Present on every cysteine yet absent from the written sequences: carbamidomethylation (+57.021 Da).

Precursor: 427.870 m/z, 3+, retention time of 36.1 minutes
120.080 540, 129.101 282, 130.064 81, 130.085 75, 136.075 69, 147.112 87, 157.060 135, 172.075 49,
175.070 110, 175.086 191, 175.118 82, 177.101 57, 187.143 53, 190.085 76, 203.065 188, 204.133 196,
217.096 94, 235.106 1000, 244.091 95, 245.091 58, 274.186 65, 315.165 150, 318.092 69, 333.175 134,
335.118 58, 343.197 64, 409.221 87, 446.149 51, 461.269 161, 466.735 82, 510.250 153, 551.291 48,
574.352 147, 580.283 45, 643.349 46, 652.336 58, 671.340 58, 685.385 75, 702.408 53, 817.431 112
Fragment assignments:
y1 +K	147.11
y2 +G	204.13
y3 +E	333.18
y4 +K	461.27
y5 +L	574.35
y6 +Q	702.41
y7 +D	817.43
y7++	409.22
y8++ +D	466.74
y9++ +S	510.25
y1-H2O	129.10
y1-NH3	130.09
y3-H2O	315.17
y6-NH3	685.39
y6-NH3++	343.20
b2-H2O	245.09
a2	235.11
int SD-CO	175.07
int SD	203.07
int DQ	244.09
int SDD	318.09
int SDDQ	446.15
Imm-F	120.08
Peptide matches: {"DFSDDQLKEGK": "very high"}
Theoretical neutral mass: 1280.5885 Da
Intensity explained: 76%
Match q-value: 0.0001
Precursor neutral mass: 1280.588 Da
Residues the ladder does not order: D1-F2

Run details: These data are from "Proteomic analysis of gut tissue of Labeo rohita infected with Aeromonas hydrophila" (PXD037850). The biological source of the sample is Labeo rohita. Sample details: material: intestine tissue; treatment: vehicle (PBS injection); time: 48 hours post infection. Proteolytic enzyme: trypsin. Spectra from Orbitrap Fusion, fragmentation method HCD.